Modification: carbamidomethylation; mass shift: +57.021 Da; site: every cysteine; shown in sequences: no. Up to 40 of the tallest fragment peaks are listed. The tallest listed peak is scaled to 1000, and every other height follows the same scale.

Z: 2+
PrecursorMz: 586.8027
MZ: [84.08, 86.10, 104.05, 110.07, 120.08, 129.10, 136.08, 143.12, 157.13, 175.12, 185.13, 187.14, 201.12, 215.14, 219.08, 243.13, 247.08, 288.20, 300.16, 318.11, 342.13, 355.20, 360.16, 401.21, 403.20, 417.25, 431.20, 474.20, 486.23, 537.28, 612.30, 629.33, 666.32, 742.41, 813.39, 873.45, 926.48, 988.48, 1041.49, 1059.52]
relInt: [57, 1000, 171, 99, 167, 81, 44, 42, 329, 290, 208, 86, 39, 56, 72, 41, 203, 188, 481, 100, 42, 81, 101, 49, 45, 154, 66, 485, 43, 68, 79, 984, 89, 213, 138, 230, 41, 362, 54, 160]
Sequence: LADMLPDELR
Estimated confidence: firm
Molecular formula: C50H85N13O17S; Calculated monoisotopic mass: 1171.5907 Da; Precursor mass error: +0.1 ppm; Share of listed intensity explained: 78%; Backbone bonds with an ion: 8 of 9; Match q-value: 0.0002; Organism: Streptomyces rimosus; Precursor neutral mass: 1171.591 Da; Order not fixed by the main ion series: P6-D7
Matched peaks: y1 (175.12), y2 (288.20), y3 (417.25), y5 (629.33), y6 (742.41), y7 (873.45), y8 (988.48), y9 (1059.52), b2 (185.13), b3 (300.16), b4 (431.20), y5-NH3 (612.30), y8-NH3++ (486.23), a2 (157.13), a4 (403.20), internal EL-CO (215.14), internal DM-CO (219.08), internal EL (243.13), internal DM (247.08), internal ADM (318.11), internal PDE (342.13), internal DML (360.16), imm L/I (86.10), imm M (104.05)

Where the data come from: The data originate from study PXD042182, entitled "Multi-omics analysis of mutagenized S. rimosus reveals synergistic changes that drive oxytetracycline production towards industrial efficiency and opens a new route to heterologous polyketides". The sample derives from Streptomyces rimosus subsp. rimosus. The sample: material: cells. The peptides result from digestion with trypsin. Data acquired on Q Exactive HF. Peaks come from MaxQuant's processed lists, in which most multiply charged fragments are given as 1+.